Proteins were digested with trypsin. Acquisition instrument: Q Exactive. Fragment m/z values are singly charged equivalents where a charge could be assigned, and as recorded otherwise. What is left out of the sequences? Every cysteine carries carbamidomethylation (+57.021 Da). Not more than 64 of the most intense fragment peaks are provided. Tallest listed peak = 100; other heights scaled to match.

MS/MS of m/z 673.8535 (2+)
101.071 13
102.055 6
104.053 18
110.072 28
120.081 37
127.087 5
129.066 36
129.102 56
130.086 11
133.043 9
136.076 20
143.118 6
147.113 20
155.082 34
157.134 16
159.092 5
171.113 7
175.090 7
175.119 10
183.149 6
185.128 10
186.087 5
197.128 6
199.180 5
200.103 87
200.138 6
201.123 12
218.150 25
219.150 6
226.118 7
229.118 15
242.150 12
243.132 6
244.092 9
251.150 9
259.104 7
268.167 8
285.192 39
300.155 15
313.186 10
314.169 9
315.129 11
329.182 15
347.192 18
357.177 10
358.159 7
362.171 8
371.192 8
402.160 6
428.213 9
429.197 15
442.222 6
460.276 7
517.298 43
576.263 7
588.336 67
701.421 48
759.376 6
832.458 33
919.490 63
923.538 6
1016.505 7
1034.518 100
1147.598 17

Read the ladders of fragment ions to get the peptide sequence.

In neutral form, the 2+ precursor at m/z 673.8535 has a mass of 1345.692 Da.

y series read C-terminus first; origin at water plus a proton (19.018):
y1 147.113: +128.095 = K
y2 218.150: +71.037 = A
y3 347.192: +129.042 = E
y4 460.276: +113.084 = L/I
y5 517.298: +57.022 = G
y6 588.336: +71.038 = A
y7 701.421: +113.085 = L/I
y8 832.458: +131.037 = M
y9 919.490: +87.032 = S
y10 1034.518: +115.028 = D
y11 1147.598: +113.080 = L/I
MH+ exceeds the last y ion by 199.10, corresponding to possibly A + Q (order not shown)

The b-ion series, read from the N-terminus, with a start of 1.007 (one proton):
b 129.066: +128.059 = possibly Q, or A + G (order not shown)
b 200.103: +71.037 = A
b 313.186: +113.083 = L/I
b 428.213: +115.027 = D
b 759.376: +331.163 = residues not identified by this step

What the steps support is [128.059]ALDSMLAGLEAK; they leave the rest open. L stands for leucine or isoleucine, which have the same mass.

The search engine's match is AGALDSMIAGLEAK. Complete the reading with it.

128.059 Da is AG, whose residues add up to 128.059.
The peptide's calculated mass is 1345.691 Da.

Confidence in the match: 99%
Peaks accounted for: {"101.071": "a(2)", "102.055": "E immonium", "104.053": "M immonium", "129.066": "b(2)", "129.102": "y(1)-H2O", "130.086": "y(1)-NH3", "143.118": "int. GL-CO", "147.113": "y(1)", "157.134": "int. AL-CO", "171.113": "int. GL", "185.128": "int. AL", "200.103": "b(3)", "200.138": "y(2)-H2O", "201.123": "y(2)-NH3", "218.150": "y(2)", "229.118": "int. LD", "242.150": "int. GAL", "243.132": "int. LE", "285.192": "a(4)", "300.155": "int. ALD", "313.186": "b(4)", "314.169": "int. LEA", "329.182": "y(3)-H2O", "347.192": "y(3)", "357.177": "int. GALD", "371.192": "int. AGLE", "428.213": "b(5)", "460.276": "y(4)", "517.298": "y(5)", "588.336": "y(6)", "701.421": "y(7)", "759.376": "b(8)", "832.458": "y(8)", "919.490": "y(9)", "1016.505": "y(10)-H2O", "1034.518": "y(10)", "1147.598": "y(11)"}